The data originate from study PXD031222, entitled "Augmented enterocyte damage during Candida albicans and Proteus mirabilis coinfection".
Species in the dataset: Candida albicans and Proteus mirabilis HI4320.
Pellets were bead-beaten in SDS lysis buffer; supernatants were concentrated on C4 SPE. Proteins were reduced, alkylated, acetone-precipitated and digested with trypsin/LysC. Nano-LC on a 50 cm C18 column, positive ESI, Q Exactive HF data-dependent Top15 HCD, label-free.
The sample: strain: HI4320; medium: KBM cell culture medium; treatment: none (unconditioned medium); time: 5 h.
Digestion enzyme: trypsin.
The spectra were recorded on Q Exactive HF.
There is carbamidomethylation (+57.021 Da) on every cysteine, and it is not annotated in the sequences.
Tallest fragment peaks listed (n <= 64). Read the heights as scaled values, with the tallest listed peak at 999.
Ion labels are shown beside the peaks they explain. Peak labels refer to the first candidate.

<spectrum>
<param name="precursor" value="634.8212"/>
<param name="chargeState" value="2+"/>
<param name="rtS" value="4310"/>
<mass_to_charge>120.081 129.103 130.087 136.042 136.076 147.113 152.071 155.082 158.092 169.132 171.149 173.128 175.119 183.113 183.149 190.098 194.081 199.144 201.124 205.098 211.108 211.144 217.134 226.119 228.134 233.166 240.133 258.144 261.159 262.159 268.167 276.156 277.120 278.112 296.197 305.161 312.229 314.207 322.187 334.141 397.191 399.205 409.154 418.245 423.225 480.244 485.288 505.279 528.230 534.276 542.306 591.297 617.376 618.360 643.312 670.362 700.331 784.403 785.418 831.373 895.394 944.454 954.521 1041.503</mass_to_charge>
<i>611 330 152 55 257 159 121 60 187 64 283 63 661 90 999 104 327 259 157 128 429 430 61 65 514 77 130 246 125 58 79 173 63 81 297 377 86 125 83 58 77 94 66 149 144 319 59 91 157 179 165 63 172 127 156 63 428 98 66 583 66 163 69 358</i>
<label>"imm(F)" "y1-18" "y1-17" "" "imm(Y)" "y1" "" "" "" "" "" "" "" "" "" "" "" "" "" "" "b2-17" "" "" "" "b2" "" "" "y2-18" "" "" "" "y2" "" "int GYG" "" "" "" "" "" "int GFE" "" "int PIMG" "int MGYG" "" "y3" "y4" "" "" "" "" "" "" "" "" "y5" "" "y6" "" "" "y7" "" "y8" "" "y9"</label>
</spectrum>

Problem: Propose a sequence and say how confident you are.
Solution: VQPIMGYGFEK
Match probability: 0.99

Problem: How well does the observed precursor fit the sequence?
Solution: The calculated value is m/z 634.8208, and the resulting error is +0.6 ppm.